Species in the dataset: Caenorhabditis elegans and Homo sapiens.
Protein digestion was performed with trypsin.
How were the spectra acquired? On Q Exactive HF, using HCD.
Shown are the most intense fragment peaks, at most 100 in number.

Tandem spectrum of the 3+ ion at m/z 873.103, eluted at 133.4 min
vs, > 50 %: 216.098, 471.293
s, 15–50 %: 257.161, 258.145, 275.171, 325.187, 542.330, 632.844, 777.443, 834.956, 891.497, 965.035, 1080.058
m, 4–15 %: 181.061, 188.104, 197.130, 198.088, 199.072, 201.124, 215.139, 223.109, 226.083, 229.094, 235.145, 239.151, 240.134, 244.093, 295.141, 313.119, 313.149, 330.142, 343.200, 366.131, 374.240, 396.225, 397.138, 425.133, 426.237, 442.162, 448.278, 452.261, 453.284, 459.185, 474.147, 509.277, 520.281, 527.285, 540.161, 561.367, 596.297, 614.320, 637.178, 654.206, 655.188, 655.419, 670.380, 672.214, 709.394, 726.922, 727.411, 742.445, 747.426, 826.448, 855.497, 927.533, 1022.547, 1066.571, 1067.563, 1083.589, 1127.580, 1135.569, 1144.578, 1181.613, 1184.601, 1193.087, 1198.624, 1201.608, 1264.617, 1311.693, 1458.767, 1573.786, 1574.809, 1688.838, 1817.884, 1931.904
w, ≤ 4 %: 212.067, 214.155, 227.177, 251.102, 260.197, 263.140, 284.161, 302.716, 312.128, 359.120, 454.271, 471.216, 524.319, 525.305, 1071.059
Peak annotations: 275.171 = y2 +QK, 374.240 = y3 +V, 471.293 = y4 +P, 542.330 = y5 +A, 655.419 = y6 +I, 742.445 = y7 +S, 927.533 = y9 +GQ, 670.380 = y12++ +RQQ, 726.922 = y13++ +L, 777.443 = y14++ +T, 834.956 = y15++ +D, 891.497 = y16++ +L, 965.035 = y17++ +F, 1022.547 = y18++ +D, 1080.058 = y19++ +D, 1144.578 = y20++ +E, 1201.608 = y21++ +N, 216.098 = b2 +TN, 330.142 = b3 +N, 459.185 = b4 +E, 257.161 = y2-H2O, 258.145 = y2-NH3, 453.284 = y4-H2O, 454.271 = y4-NH3, 525.305 = y5-NH3, 826.448 = y15-NH3++, 1071.059 = y19-H2O++, 1135.569 = y20-H2O++, 1193.087 = y21-NH3++, 198.088 = b2-H2O, 199.072 = b2-NH3, 312.128 = b3-H2O, 313.119 = b3-NH3, 442.162 = b4-NH3, 672.214 = b6-NH3, 188.104 = a2, 197.130 = internal-PV, 201.124 = internal-SI, 215.139 = internal-TL, 226.083 = internal-NE-H2O, 229.094 = internal-NN, 244.093 = internal-NE, 325.187 = internal-PVQ, 359.120 = internal-NED, 396.225 = internal-APVQ, 474.147 = internal-NEDD
Proposed sequence: TNNEDDFLDTLRQQGQSIAPVQK
Reliability: confident
PTMs: none
Monoisotopic mass: 2616.2780 Da
Matched intensity: 65%
Order taken from the database: T1-N2, R12-Q14, G15-Q16, Q22-K23